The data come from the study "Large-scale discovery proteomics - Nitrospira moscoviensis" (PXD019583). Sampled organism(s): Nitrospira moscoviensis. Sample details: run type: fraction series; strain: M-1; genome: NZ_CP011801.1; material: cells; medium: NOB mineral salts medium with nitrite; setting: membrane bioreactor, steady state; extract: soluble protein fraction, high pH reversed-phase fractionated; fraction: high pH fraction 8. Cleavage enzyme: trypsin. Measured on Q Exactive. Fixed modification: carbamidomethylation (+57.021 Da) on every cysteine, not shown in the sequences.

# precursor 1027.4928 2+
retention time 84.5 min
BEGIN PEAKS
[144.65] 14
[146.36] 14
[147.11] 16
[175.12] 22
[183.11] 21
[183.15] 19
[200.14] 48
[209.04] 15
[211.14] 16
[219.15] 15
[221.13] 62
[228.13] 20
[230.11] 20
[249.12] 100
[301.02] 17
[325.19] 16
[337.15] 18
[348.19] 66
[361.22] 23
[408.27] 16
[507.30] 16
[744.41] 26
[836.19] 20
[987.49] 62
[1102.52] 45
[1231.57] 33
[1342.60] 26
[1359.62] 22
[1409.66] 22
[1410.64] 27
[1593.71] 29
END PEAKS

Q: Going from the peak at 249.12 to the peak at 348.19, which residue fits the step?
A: The residue mass of valine (V) is 99.07, which matches the gap of 99.07.

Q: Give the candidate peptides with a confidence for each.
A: TFVLSFQEN[Deamidated]GADVFHSVR
How sure: near certain
Other possibilities: nothing close

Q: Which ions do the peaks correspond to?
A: 175.12 = y1, 221.13 = a2, 249.12 = b2, 348.19 = b3, 361.22 = y3, 744.41 = y6, 987.49 = y9, 1102.52 = y10, 1231.57 = y11, 1342.60 = y12-NH3, 1359.62 = y12, 1409.66 = b13, 1593.71 = y14

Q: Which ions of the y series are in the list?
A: y1, y3, y6, y9, y10, y11, y12 and y14.

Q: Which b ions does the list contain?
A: b2, b3 and b13.